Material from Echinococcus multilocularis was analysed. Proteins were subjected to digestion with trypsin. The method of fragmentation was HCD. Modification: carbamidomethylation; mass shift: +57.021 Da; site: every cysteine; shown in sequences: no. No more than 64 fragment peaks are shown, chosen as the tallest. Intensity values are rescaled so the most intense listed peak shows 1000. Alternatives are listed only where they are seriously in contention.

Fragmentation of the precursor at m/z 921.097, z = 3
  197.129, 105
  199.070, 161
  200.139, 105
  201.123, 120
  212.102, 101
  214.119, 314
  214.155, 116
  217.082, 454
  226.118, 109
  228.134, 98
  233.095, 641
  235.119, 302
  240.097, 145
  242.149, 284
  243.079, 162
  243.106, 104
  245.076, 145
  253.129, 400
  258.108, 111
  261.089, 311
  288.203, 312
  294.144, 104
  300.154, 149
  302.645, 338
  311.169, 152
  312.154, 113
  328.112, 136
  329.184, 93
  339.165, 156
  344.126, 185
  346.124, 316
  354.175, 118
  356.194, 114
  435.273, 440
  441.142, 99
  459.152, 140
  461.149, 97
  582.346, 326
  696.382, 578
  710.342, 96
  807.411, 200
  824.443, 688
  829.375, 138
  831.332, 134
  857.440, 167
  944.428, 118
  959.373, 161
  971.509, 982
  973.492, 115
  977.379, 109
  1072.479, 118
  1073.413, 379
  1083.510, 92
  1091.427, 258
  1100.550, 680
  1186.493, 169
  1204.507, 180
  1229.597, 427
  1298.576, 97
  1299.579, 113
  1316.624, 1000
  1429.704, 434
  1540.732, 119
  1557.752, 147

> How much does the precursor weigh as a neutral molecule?
Multiplying (m/z − 1.00728) by 3 gives a neutral mass of 2760.269 Da.

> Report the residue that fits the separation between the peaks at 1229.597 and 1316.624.
The distance between the peaks is 87.027, which fits the residue mass of serine (S), 87.032.

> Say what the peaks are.
288.203 [y2], 435.273 [y3], 582.346 [y4], 696.382 [y5], 824.443 [y6], 971.509 [y7], 1100.550 [y8], 1229.597 [y9], 1316.624 [y10], 1429.704 [y11], 1557.752 [y12], 261.089 [b2], 977.379 [b8], 1091.427 [b9], 1204.507 [b10], 807.411 [y6-NH3], 1083.510 [y8-NH3], 1299.579 [y10-NH3], 1540.732 [y12-NH3], 243.079 [b2-H2O], 344.126 [b3-H2O], 459.152 [b4-H2O], 959.373 [b8-H2O], 1073.413 [b9-H2O], 1186.493 [b10-H2O], 233.095 [a2], 199.070 [int(TD-H2O)], 200.139 [int(NI-CO)], 201.123 [int(LS)], 214.155 [int(IQ-CO)], 217.082 [int(TD)], 228.134 [int(NI)], 242.149 [int(IQ)], 243.106 [int(QN)], 245.076 [int(DE)], 311.169 [int(QLS-H2O)], 328.112 [int(TDE-H2O)], 329.184 [int(QLS)], 346.124 [int(TDE)], 356.194 [int(QNI)], 461.149 [int(TDED)]

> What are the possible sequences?
EMTDEDKQNIQLSEEFQNFFLR
Confidence: 99%

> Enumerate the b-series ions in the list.
b2, b8, b9 and b10.